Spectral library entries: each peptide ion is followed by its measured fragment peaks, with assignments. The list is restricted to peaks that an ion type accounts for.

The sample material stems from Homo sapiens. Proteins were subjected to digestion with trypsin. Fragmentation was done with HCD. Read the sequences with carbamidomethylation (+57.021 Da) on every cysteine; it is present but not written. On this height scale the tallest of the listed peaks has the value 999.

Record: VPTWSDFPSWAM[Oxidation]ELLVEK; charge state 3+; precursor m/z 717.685
159.092 / 999 Imm-W
120.081 / 635 Imm-F
129.102 / 220 y1-H2O
147.113 / 215 y1
197.128 / 203 b2
130.086 / 172 y1-NH3
258.144 / 171 y2-H2O
833.376 / 161 b7
488.307 / 140 y4
375.223 / 132 y3
169.133 / 129 a2
730.427 / 118 y6
686.312 / 104 b6
587.244 / 72 int(PTWSD)
813.470 / 70 y7-CH4SO
390.168 / 68 int(M[Oxidation]EL)
276.155 / 62 y2
201.122 / 60 int(VE-CO)
229.118 / 57 int(VE)
185.165 / 54 int(LV-CO)
805.382 / 51 a7
601.384 / 51 y5
277.085 / 50 int(M[Oxidation]E)
102.055 / 50 Imm-E
213.159 / 44 int(LV)
877.476 / 42 y7
199.107 / 41 int(PT)
171.113 / 40 int(PT-CO)
999.464 / 40 b9-H2O
734.313 / 40 int(PTWSDF)
1017.457 / 38 b9
243.134 / 35 int(EL)
219.078 / 27 int(AM[Oxidation])
Certainty: 99%

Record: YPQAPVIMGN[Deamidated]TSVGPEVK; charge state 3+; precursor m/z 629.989
529.296 / 999 y5
656.340 / 923 b6
715.398 / 795 y7
769.418 / 714 b7
104.053 / 707 Imm-M
988.489 / 661 y10
147.113 / 524 y1
628.360 / 464 y6
297.155 / 461 int(PQA)
129.102 / 288 y1-H2O
130.086 / 283 y1-NH3
472.276 / 277 y4
136.075 / 267 Imm-Y
931.462 / 251 y9
246.182 / 235 y2
189.086 / 220 int(TS)
460.217 / 215 b4
169.134 / 215 int(PV-CO)
229.154 / 204 y2-NH3
816.437 / 203 y8
226.117 / 202 int(PQ)
1119.538 / 198 y11
799.426 / 185 y8-NH3
101.071 / 181 Imm-Q
741.430 / 176 a7
284.124 / 169 int(GPE)
883.451 / 164 b8-NH3
557.274 / 157 b5
197.129 / 137 int(PV)
Certainty: 99%

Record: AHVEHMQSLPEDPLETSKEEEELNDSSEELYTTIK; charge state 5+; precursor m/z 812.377
687.810 / 999 b12(2+)
625.356 / 846 y5
1033.489 / 810 b9
867.486 / 783 y7
1083.555 / 679 y9
738.442 / 616 y6
996.528 / 593 y8
462.292 / 502 y4
849.381 / 487 b22(3+)
517.250 / 460 b9(2+)
1015.474 / 414 b18(2+)
460.706 / 414 b8(2+)
1170.578 / 407 y10
1273.584 / 386 b22(2+)
342.129 / 360 int(PED)
508.241 / 342 b9-H2O(2+)
1285.617 / 342 y11
736.333 / 327 b13(2+)
806.374 / 306 b21(3+)
978.526 / 286 y8-H2O
491.224 / 285 b13(3+)
1374.617 / 273 b12
857.399 / 262 b15(2+)
361.243 / 262 y3
833.365 / 235 b7
1399.661 / 232 y12
920.413 / 220 b8
792.878 / 219 b14(2+)
630.295 / 197 b11(2+)
1144.518 / 162 b20(2+)
451.701 / 157 b8-H2O(2+)
417.191 / 88 b7(2+)
Certainty: 99%